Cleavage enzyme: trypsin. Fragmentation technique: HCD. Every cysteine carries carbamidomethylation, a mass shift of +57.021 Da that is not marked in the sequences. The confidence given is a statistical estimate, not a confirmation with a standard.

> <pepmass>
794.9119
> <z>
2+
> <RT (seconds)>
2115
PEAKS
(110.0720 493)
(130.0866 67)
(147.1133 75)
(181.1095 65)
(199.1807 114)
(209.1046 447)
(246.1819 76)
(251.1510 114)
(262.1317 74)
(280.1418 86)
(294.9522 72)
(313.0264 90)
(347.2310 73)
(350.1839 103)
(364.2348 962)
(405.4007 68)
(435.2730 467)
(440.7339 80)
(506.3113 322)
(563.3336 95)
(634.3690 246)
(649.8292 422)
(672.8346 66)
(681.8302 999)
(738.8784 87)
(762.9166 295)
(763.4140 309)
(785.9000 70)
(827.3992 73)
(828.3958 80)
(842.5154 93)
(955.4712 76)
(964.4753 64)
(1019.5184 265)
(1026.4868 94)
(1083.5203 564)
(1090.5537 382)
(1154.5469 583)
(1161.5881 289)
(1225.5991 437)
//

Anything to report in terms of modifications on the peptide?
Yep: oxidation on M11.

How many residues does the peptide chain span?
Residues: 15.

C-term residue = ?
Lysine [K].

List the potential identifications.
ILHAAGAQGEM(ox)FTVK (0.99)

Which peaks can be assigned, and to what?
147.1133 → y1
246.1819 → y2
347.2310 → y3
827.3992 → y7
955.4712 → y8
1026.4868 → y9
1083.5203 → y10
1154.5469 → y11
1225.5991 → y12
681.8302 → y13++
364.2348 → b3
435.2730 → b4
506.3113 → b5
563.3336 → b6
634.3690 → b7
130.0866 → y1-NH3
1019.5184 → y10-CH4SO
1090.5537 → y11-CH4SO
1161.5881 → y12-CH4SO
649.8292 → y13-CH4SO++
199.1807 → a2
762.9166 → precursor-CH4SO++
785.9000 → precursor-H2O++
181.1095 → HA-CO internal
209.1046 → HA internal
251.1510 → LH internal
280.1418 → HAA internal
110.0720 → imm. H
763.4140 → precursor-CH4SO++ M+1

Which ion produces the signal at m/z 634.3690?
Peak m/z 634.3690 -> b7: the first 7 residues (ILHAAGA), charge 1+.